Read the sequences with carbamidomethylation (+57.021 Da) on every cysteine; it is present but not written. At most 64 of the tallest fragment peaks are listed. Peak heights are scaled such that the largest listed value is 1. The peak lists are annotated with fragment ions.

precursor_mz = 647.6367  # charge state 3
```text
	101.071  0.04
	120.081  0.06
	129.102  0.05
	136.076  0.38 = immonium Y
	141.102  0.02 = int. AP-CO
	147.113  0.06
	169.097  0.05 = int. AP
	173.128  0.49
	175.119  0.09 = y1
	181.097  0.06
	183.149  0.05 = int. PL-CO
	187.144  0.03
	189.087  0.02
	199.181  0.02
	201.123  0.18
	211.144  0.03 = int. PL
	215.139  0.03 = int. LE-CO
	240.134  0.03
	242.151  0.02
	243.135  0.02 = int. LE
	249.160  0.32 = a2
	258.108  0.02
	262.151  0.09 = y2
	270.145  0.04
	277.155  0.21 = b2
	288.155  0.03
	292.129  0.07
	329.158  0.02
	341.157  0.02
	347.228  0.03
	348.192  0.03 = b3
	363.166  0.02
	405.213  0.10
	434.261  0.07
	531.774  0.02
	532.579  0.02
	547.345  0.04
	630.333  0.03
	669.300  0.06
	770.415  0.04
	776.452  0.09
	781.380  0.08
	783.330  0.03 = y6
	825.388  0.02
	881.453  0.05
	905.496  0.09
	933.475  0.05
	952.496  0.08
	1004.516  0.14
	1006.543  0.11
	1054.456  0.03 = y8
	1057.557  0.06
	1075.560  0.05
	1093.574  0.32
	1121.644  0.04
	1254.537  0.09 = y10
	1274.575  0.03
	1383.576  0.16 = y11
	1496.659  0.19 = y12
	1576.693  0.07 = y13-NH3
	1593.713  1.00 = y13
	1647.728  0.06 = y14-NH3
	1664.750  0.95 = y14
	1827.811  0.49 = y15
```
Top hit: IYAPLEAERDYNDESR - high, 99%
Elemental formula: C83H125N23O31
Explained intensity: 60%
Bonds covered: 10 of 15
Residues the ladder does not order: A7-E8, R9-D10, Y11-E14

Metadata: Species: Nicotiana benthamiana. Experimental condition: material: leaf nuclear fractions and isolated Cajal bodies; extract: fluorescence-activated sorted nuclei and particles, crosslink reversed; method: label-free, Orbitrap Exploris 480, top20 HCD; pooled peak list. Protein cleavage by trypsin. Processing: isotope clusters collapsed and converted to charge 1; other peaks left as measured.